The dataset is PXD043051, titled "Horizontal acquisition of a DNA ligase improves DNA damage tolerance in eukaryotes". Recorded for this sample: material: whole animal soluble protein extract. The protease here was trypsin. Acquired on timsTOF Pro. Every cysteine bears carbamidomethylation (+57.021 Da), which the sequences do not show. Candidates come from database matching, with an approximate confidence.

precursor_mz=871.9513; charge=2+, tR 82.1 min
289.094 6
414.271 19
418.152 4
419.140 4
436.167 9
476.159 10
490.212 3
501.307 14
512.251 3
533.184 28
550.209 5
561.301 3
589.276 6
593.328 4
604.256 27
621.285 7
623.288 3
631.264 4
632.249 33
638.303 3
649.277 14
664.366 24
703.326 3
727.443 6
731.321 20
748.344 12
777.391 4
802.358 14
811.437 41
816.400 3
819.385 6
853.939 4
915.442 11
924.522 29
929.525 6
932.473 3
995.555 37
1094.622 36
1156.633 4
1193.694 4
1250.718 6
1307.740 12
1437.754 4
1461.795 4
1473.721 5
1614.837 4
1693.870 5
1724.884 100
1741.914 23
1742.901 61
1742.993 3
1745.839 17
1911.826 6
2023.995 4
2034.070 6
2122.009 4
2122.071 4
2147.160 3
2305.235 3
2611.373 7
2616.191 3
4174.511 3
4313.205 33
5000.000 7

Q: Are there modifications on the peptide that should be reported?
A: No modifications to list.

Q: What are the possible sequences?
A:
#1 QCFGGVVALFYSPAVK	high

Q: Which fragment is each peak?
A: [(1742.901, "prec"), (811.437, "y7"), (995.555, "y9"), (1094.622, "y10"), (632.249, "b6-17"), (924.522, "y8"), (533.184, "b5-17"), (664.366, "y6"), (731.321, "b7-17"), (414.271, "y4"), (802.358, "b8-17"), (501.307, "y5"), (649.277, "b6"), (748.344, "b7"), (1307.740, "y13"), (915.442, "b9-17"), (476.159, "b4-17"), (436.167, "b3"), (621.285, "a6"), (819.385, "b8"), (1250.718, "y12"), (289.094, "b2"), (550.209, "b5"), (631.264, "b6-18"), (418.152, "b3-18"), (1193.694, "y11"), (419.140, "b3-17"), (1614.837, "y15"), (932.473, "b9")]

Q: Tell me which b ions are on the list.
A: b2, b3, b5, b6, b7, b8 and b9.

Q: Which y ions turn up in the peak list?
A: y4, y5, y6, y7, y8, y9, y10, y11, y12, y13 and y15.